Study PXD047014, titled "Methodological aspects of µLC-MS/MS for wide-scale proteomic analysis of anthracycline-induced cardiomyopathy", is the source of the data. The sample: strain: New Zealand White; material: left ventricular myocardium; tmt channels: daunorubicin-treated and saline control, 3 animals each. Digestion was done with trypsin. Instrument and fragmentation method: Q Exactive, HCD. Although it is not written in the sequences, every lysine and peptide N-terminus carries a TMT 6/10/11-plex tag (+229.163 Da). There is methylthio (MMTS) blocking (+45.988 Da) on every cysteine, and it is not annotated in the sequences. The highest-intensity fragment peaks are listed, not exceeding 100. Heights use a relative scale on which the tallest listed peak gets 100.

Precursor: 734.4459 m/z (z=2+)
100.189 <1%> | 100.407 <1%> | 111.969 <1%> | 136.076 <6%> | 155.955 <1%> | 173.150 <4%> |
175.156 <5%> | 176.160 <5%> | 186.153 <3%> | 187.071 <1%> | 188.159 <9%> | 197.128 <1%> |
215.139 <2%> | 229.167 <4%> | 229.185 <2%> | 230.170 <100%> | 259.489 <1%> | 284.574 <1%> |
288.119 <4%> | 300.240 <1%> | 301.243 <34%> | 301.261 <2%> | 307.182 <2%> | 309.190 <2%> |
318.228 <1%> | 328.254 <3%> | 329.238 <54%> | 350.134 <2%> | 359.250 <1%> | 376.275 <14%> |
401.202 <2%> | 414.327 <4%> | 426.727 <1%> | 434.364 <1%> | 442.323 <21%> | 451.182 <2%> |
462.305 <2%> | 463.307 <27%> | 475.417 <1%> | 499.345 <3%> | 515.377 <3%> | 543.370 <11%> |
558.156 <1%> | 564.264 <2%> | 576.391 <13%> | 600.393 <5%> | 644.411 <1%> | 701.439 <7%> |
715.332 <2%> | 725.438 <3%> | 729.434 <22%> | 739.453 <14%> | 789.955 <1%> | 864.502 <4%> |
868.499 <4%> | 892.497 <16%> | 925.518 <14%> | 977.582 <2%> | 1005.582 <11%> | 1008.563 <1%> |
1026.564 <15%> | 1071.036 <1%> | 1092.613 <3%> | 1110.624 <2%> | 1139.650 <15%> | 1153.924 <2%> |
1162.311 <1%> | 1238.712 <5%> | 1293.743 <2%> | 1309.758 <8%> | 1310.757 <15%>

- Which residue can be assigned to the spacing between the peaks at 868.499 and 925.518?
  Difference 57.019, in line with glycine (G) (residue mass 57.021).

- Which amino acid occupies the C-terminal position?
  K, lysine.

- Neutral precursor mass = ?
  From (m/z − 1.00728) × 2 we get 1466.877 Da.

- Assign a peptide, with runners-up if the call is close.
    VLTGEYISK | high

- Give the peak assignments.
  136.076 is immonium Y | 187.071 is GE internal | 197.128 is LT-H2O internal | 215.139 is LT internal | 230.170 is intact tag | 288.119 is TGE internal | 301.243 is a1 | 329.238 is b1 | 350.134 is GEY internal | 359.250 is y1-NH3 | 376.275 is y1 | 401.202 is LTGE internal | 414.327 is a2 | 442.323 is b2 | 451.182 is TGEY internal | 463.307 is y2 | 515.377 is a3 | 543.370 is b3 | 576.391 is y3 | 600.393 is b4 | 701.439 is a5 | 725.438 is parent-H2O++ | 729.434 is b5 | 739.453 is y4 | 864.502 is a6 | 868.499 is y5 | 892.497 is b6 | 925.518 is y6 | 977.582 is a7 | 1005.582 is b7 | 1008.563 is y7-H2O | 1026.564 is y7 | 1092.613 is b8 | 1139.650 is y8

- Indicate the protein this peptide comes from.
  Actin binding LIM protein 1 (ABLIM1, G1U0Q0), residues 259 to 267.

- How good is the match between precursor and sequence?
  Calculation gives m/z 734.4448, hence an error of +1.5 ppm.

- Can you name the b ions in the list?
  b1, b2, b3, b4, b5, b6, b7 and b8.

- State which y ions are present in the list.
  y1, y2, y3, y4, y5, y6, y7 and y8.